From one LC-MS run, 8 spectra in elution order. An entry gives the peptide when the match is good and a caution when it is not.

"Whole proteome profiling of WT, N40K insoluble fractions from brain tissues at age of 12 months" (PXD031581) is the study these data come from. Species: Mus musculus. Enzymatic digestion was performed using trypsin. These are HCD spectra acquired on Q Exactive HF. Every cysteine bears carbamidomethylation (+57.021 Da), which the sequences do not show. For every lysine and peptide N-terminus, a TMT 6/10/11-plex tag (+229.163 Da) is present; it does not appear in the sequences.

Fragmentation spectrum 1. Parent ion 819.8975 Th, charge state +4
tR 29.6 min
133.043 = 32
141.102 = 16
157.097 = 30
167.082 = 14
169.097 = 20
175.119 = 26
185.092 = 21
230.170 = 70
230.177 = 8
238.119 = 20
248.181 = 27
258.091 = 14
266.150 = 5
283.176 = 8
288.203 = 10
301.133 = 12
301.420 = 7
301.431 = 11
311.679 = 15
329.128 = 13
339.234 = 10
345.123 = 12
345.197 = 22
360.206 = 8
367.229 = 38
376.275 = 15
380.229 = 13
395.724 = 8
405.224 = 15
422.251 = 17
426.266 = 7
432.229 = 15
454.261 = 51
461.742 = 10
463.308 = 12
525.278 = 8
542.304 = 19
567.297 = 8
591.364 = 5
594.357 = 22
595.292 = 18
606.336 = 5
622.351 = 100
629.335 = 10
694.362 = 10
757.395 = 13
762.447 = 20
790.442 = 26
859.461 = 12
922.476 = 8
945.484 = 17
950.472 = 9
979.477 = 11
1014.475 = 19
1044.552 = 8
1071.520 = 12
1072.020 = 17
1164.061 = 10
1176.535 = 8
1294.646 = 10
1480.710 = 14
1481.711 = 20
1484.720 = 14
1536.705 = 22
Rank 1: HSPAPACPSPSPPARPPPCAPCQSPAAQR via the M+1 peak, 99%
Molecular formula: C136[13C]4H220N43[15N]O41S3 | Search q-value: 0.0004 | Protein's organism: Mus musculus | Observed mass: 3275.561 Da (M+1 peak)
Assignments: 133.04 [imm C(cam)], 175.12 [y1+], 230.17 [whole tag], 266.15 [internal-PAP], 311.68 [b4++], 329.13 [internal-PAC], 339.23 [a1+], 345.12 [internal-CPS], 360.21 [b5++], 367.23 [b1+], 395.72 [b6++], 422.25 [internal-PPAR], 426.27 [a2+], 454.26 [b2+], 525.28 [y5-NH3+], 542.30 [y5+], 594.36 [a4+], 606.34 [internal-PSPPAR], 622.35 [b4+], 629.34 [y6+], 757.40 [y7+], 762.45 [a6+], 790.44 [b6+], 922.48 [a7+], 950.47 [b7+], 979.48 [y18++], 1014.48 [y9+], 1071.52 [y20++], 1072.02 [y20++ M+1], 1536.71 [y14+]

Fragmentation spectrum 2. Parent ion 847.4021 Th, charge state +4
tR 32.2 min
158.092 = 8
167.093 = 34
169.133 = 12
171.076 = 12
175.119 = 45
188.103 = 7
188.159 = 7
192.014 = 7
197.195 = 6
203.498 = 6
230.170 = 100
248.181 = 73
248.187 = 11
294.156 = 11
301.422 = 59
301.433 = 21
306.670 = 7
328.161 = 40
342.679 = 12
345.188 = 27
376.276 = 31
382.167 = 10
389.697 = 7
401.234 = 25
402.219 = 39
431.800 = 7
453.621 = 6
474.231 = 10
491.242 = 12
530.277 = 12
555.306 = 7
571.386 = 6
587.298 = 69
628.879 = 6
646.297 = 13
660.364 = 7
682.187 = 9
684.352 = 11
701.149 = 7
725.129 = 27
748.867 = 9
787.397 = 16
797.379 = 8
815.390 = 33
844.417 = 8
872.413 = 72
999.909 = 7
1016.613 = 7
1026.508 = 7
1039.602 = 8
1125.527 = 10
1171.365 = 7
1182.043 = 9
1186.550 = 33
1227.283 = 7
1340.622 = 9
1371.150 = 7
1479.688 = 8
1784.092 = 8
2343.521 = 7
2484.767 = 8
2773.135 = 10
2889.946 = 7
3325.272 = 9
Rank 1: GDQGPMGHQGPVGQEGEPGRP[+15.9949]GSP[+15.9949]GLP[+15.9949]GMP[+15.9949]GR, 35%; none of these, 65%
Observed mass: 3385.579 Da
Assignments: 158.09 [y1-NH3+], 175.12 [y1+], 230.17 [whole tag], 328.16 [y3-NH3+], 345.19 [y3+], 402.22 [b2+], 530.28 [b3+], 587.30 [b4+], 646.30 [y6+], 684.35 [b5+], 748.87 [y15++], 787.40 [a6+], 797.38 [b6-H2O+], 815.39 [b6+], 844.42 [a7+], 872.41 [b7+], 1125.53 [y23++], 1186.55 [y12+], 1371.15 [b26++], 1479.69 [y15-NH3+]

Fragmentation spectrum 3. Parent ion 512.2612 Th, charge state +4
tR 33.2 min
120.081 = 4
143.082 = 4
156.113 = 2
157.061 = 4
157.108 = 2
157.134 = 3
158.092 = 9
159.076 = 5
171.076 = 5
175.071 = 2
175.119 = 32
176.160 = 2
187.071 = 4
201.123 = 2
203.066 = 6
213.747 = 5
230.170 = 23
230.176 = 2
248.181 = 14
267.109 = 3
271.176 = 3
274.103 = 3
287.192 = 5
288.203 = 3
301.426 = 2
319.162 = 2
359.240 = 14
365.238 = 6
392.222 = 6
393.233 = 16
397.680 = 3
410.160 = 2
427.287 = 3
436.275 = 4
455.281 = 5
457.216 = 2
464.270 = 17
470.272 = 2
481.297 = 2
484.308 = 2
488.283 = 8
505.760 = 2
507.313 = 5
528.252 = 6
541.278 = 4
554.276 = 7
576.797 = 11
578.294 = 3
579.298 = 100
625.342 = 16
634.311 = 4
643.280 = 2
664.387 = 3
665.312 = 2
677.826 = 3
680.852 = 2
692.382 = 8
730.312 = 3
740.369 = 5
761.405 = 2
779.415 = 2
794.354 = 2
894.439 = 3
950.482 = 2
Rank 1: YADLSDAANRN[+0.9840]HEALR, 95%
Molecular formula: C83[13C]4H137N26[15N]O30 | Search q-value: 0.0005 | Protein's organism: Mus musculus | Observed mass: 2045.016 Da
Assignments: 143.08 [internal-AA], 157.11 [y1-H2O+], 158.09 [y1-NH3+], 159.08 [internal-AD-CO], 175.07 [internal-SD-CO], 175.12 [y1+], 187.07 [internal-AD], 201.12 [internal-LS], 203.07 [internal-SD], 230.17 [whole tag], 267.11 [internal-HE], 271.18 [y2-NH3+], 274.10 [internal-SDA], 288.20 [y2+], 359.24 [y3+], 365.24 [a1+], 393.23 [b1+], 436.28 [a2+], 457.22 [internal-ANRN[+0.9840]], 464.27 [b2+], 470.27 [y4-H2O+], 488.28 [y4+], 505.76 [y8++], 528.25 [y14+++], 541.28 [y9++], 576.80 [y10++], 579.30 [b3+], 625.34 [y5+], 634.31 [y11++], 664.39 [a4+], 677.83 [y12++], 692.38 [b4+], 740.37 [y6+], 761.41 [b5-H2O+], 779.42 [b5+], 894.44 [b6+]

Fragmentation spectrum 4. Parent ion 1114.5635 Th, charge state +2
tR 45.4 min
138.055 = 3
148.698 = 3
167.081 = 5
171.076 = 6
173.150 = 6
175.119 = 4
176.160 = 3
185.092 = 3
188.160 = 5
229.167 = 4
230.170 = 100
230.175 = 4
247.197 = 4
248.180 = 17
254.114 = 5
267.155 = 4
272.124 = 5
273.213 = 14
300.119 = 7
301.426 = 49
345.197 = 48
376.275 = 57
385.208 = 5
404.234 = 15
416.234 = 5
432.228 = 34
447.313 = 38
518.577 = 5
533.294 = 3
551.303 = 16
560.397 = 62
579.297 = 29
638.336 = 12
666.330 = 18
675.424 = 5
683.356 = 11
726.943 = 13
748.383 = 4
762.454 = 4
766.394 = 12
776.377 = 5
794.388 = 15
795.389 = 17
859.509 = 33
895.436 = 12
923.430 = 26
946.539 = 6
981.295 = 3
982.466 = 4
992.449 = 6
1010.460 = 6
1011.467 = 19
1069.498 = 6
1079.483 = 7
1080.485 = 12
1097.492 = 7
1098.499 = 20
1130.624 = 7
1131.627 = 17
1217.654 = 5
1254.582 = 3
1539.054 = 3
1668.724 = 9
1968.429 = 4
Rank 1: DSFSQESSPSSPSDLAK via the M+1 peak, 99%
Molecular formula: C89[13C]8H153N21[15N]2O36 | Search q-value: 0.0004 | Protein's organism: Mus musculus | Observed mass: 2227.112 Da (M+1 peak)
Assignments: 167.08 [internal-SP-H2O], 185.09 [internal-SP], 230.17 [whole tag], 254.11 [internal-SSP-H2O], 272.12 [internal-SSP], 300.12 [internal-PSD], 345.20 [b1+], 376.28 [y1+], 404.23 [a2+], 432.23 [b2+], 447.31 [y2+], 551.30 [a3+], 560.40 [y3+], 579.30 [b3+], 638.34 [a4+], 666.33 [b4+], 675.42 [y4+], 762.45 [y5+], 766.39 [a5+], 776.38 [b5-H2O+], 794.39 [b5+], 795.39 [b5+ M+1], 859.51 [y6+], 895.44 [a6+], 923.43 [b6+], 946.54 [y7+], 982.47 [a7+], 992.45 [b7-H2O+], 1010.46 [b7+], 1011.47 [b7+ M+1], 1069.50 [a8+], 1079.48 [b8-H2O+], 1080.49 [b8-H2O+ M+1], 1097.49 [b8+], 1098.50 [b8+ M+1], 1130.62 [y9+], 1131.63 [y9+ M+1], 1217.65 [y10+]

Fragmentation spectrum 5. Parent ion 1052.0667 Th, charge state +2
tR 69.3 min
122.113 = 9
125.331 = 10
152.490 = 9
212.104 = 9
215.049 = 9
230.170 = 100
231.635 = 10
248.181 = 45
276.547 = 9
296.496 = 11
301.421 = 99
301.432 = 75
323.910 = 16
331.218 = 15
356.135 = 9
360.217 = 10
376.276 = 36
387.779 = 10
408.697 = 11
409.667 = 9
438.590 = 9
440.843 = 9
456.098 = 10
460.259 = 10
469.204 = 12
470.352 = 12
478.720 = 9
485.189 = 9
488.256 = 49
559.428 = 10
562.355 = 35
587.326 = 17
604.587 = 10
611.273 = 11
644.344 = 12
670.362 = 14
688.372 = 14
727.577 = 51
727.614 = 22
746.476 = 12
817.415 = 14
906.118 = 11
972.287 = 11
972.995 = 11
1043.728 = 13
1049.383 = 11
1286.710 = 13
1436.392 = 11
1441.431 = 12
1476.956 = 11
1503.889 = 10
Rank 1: EEVTEPGGAGEAALWK via the M+1 peak, 90%
Molecular formula: C88[13C]8H150N20[15N]2O30 | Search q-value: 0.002 | Protein's organism: Mus musculus | Observed mass: 2102.119 Da (M+1 peak)
Assignments: 212.10 [internal-PGG], 230.17 [whole tag], 331.22 [a1+], 376.28 [y1+], 460.26 [a2+], 469.20 [internal-PGGAGE], 488.26 [b2+], 562.36 [y2+], 587.33 [b3+], 670.36 [b4-H2O+], 688.37 [b4+], 746.48 [y4+], 817.42 [b5+]

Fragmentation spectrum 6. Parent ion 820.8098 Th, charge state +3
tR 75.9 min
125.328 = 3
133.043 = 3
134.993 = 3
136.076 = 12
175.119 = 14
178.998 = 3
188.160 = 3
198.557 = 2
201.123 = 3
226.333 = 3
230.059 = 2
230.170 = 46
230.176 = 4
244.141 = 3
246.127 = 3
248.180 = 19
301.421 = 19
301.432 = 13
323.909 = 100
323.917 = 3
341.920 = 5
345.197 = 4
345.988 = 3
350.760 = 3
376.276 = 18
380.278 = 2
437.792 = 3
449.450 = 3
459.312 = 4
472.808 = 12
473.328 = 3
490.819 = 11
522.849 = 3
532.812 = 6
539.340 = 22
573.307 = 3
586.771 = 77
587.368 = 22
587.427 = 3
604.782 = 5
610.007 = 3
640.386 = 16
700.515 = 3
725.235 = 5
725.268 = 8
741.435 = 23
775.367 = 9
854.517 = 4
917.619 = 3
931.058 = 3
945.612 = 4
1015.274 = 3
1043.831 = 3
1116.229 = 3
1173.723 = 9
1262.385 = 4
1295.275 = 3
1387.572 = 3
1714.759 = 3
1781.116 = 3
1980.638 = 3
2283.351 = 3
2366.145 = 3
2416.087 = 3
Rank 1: KLSSAVEVSSCITTYK, 99%
Molecular formula: C100[13C]12H189N22[15N]3O33S | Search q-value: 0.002 | Protein's organism: Mus musculus | Observed mass: 2459.408 Da
Assignments: 133.04 [imm C(cam)], 136.08 [imm Y], 230.17 [whole tag], 350.76 [b2++], 376.28 [y1+], 437.79 [b4++], 522.85 [b6++], 539.34 [y2+], 587.37 [b7++], 587.43 [b1+], 640.39 [y3+], 700.52 [b2+], 741.44 [y4+], 854.52 [y5+], 917.62 [a5+], 945.61 [b5+], 1173.72 [b7+]

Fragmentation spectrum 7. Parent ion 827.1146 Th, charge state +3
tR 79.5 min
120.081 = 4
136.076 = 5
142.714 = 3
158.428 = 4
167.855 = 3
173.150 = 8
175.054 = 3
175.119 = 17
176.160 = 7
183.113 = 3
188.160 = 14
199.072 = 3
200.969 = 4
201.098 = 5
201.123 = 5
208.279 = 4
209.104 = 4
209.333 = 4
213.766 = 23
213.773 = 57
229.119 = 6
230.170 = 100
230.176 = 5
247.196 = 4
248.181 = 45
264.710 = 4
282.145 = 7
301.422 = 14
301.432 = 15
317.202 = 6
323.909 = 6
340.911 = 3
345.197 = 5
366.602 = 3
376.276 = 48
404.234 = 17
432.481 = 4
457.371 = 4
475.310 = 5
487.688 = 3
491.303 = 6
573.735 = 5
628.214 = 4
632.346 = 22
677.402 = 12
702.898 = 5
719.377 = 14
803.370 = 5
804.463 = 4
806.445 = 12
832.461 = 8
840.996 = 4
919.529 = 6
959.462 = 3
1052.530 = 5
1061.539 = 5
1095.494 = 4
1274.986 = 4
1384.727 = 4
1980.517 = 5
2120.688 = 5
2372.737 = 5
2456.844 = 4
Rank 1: SSVESLQN[+0.9840]RVTELESVDK, 80%; SSVESLQ[+0.9840]NRVTELESVDK, 10%
Protein's organism: Mus musculus | Observed mass: 2478.322 Da
Assignments, assuming the first: 230.17 [whole tag], 317.20 [b1+], 376.28 [y1+], 404.23 [b2+], 475.31 [a3+], 491.30 [y2+], 632.35 [b4+], 677.40 [y4+], 702.90 [y10++], 719.38 [b5+], 804.46 [a6+], 806.45 [y5+], 832.46 [b6+], 919.53 [y6+], 1052.53 [b17++]

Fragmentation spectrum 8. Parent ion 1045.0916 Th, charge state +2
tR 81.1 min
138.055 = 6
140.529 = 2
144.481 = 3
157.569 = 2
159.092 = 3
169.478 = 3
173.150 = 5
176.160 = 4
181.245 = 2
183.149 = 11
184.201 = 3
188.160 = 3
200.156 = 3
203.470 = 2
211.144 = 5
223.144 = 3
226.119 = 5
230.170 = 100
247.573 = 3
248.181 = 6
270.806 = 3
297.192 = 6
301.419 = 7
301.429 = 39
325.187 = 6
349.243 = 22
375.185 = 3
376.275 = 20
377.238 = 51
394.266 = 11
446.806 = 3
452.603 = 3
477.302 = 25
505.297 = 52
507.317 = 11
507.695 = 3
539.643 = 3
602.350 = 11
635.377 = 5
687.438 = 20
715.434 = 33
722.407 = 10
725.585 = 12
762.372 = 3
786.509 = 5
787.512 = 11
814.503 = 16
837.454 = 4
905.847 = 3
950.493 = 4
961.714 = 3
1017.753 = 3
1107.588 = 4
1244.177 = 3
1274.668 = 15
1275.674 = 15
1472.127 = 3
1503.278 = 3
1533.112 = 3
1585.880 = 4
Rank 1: FQPLVPAGVNNSQMK via the M+1 peak, 99%
Molecular formula: C88[13C]8H156N22[15N]2O25S | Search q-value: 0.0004 | Protein's organism: Mus musculus | Observed mass: 2088.169 Da (M+1 peak)
Assignments: 183.15 [internal-PL-CO], 211.14 [internal-PL], 226.12 [internal-QP], 230.17 [whole tag], 325.19 [internal-VPAG], 349.24 [a1+], 376.28 [y1+], 377.24 [b1+], 477.30 [a2+], 505.30 [b2+], 507.32 [y2+], 602.35 [b3+], 635.38 [y3+], 687.44 [a4+], 715.43 [b4+], 722.41 [y4+], 786.51 [a5+], 787.51 [a5+ M+1], 814.50 [b5+], 950.49 [y6+], 1274.67 [y10+], 1275.67 [y10+ M+1]